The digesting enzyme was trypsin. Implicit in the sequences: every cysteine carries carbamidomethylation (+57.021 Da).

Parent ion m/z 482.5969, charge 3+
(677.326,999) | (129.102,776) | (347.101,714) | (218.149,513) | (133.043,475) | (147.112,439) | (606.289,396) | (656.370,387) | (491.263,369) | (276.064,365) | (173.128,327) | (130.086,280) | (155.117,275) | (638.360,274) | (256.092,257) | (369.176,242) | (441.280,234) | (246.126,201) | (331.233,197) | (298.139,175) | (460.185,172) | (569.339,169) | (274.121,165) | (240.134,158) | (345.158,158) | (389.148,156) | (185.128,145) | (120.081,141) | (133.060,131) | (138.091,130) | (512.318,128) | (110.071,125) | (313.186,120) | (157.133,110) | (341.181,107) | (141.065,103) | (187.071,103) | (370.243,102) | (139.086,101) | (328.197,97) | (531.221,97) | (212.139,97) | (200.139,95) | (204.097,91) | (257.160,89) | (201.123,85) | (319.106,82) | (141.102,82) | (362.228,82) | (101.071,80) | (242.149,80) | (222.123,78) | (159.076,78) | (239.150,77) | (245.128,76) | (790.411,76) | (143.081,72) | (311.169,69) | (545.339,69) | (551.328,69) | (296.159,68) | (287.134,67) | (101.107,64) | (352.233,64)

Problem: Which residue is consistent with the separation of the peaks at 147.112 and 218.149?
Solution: The residue matching the gap of 71.037 is alanine (A), residue mass 71.037.

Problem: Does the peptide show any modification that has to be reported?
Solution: Modifications to report: none.

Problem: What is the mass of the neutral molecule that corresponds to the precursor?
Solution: Subtract 1.00728 from the m/z and multiply the result by 3: 1444.769 Da.

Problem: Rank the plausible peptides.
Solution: KQLAAGSIADCLAK [99%]

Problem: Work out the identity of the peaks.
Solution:
mz,ion
677.326,y6
129.102,y1-H2O
347.101,internal ADC
218.149,y2
133.043,imm C(cam)
147.112,y1
606.289,y5
656.370,b7
491.263,y4
276.064,internal DC
130.086,y1-NH3
638.360,b7-H2O
441.280,b4
246.126,internal CL-CO
331.233,y3
460.185,internal IADC
569.339,b6
274.121,internal CL
240.134,b2-NH3
345.158,internal CLA
389.148,internal DCL
185.128,internal LA
120.081,b2-H2O++
512.318,b5
313.186,internal QLA
157.133,internal LA-CO
187.071,internal AD
370.243,b3
212.139,b4-H2O++
200.139,y2-H2O
257.160,b2
201.123,y2-NH3
101.071,imm Q
242.149,internal QL
159.076,internal AD-CO
239.150,b2-H2O
790.411,y7
143.081,internal AA
551.328,b6-H2O
287.134,internal AAGS
101.107,a1
352.233,b3-H2O

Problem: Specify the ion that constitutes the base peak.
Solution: m/z 677.326 is identified as y6, representing the last 6 residues (ADCLAK), charge 1+.

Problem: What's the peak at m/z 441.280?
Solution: The signal at m/z 441.280 corresponds to b4, namely the first 4 residues (KQLA), charge 1+.

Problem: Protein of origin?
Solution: Plasminogen (Plg, Q01177), residues 39 to 52.